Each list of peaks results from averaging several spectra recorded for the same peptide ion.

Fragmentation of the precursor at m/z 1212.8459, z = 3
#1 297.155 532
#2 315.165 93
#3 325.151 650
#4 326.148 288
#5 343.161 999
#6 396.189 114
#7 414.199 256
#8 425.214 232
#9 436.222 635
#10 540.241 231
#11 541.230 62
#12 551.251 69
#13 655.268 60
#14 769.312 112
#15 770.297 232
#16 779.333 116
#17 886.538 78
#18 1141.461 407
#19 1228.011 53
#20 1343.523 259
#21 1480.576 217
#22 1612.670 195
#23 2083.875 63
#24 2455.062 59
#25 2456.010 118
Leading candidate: ENVAPNNVDNN(+0.98)GVNTGSGGTMLHSDGSSMNNDGMTK 55%; or ENVAPN(+0.98)NVDNNGVNTGSGGTMLHSDGSSMNNDGMTK 10%; or ENVAPNN(+0.98)VDNNGVNTGSGGTMLHSDGSSMNNDGMTK 10%; or ENVAPNNVDN(+0.98)NGVNTGSGGTMLHSDGSSMNNDGMTK 10%; or none of these 15%
Protein match: Uncharacterized protein YbgS (ybgS, P0AAV6) | Location: 51-86 | Protein's organism: Escherichia coli
Peak assignments, assuming the first: 315.165 a3, 325.151 b3-H2O, 326.148 internal-PNN, 343.161 b3, 396.189 b4-H2O, 414.199 b4, 425.214 internal-PNNV, 436.222 y4, 540.241 internal-PNNVD, 551.251 y5, 779.333 y7, 1141.461 y11, 1228.011 y25^2, 1343.523 y13, 1480.576 y14

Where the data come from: Sampled organism(s): Escherichia coli. Acquired with HCD fragmentation.